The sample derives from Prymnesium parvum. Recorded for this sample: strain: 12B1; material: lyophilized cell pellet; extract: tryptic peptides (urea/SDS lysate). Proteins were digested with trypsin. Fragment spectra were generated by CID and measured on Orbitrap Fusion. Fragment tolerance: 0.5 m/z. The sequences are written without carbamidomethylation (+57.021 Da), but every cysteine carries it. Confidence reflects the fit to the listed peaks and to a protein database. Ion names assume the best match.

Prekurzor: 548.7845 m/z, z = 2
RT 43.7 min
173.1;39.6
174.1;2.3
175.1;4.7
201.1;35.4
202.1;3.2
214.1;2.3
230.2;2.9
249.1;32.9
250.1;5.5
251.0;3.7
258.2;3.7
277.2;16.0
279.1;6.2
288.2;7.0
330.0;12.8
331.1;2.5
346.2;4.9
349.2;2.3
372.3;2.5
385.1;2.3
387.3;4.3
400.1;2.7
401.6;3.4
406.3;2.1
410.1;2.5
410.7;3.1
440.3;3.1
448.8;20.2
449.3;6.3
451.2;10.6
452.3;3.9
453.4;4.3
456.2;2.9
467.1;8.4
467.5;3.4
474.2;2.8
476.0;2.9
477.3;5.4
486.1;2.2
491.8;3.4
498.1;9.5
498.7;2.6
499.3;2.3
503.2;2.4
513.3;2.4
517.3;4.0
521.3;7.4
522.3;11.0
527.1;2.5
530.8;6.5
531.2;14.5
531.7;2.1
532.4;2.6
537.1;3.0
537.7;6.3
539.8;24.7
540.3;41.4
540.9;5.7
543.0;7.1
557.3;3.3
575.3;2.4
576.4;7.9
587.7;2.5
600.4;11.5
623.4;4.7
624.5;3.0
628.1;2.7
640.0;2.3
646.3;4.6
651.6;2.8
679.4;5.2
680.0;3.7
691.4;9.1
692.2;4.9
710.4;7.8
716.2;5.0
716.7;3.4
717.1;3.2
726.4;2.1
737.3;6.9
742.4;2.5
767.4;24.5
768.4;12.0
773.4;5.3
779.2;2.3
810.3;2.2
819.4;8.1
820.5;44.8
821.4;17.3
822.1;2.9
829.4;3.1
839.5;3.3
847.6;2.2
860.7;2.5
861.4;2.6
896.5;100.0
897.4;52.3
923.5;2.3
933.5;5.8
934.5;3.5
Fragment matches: 896.5 y8; 897.4 y8 13C; 173.1 a2; 201.1 b2; 539.8 prec-H2O++; 767.4 y7; 448.8 y8++; 330.0 b3; 768.4 y7 13C; 522.3 y4; 451.2 y3; 498.1 y9++; 710.4 y6; 288.2 y2; 623.4 y5; 175.1 y1; 646.3 b7; 387.3 b4; 452.3 y3 13C; 557.3 b6-H2O; 474.2 b5; 575.3 b6
Best match: TVEGSTAYLR
Reliability: very high, 99%
Mods: none | Monoisotopic mass: 1095.5560 Da | Intensity explained: 47% | Backbone bonds with an ion: 9 of 9 | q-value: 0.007 | Protein's organism: Prymnesium parvum | Neutral mass: 1095.554 Da | Residues whose order the peaks leave open: none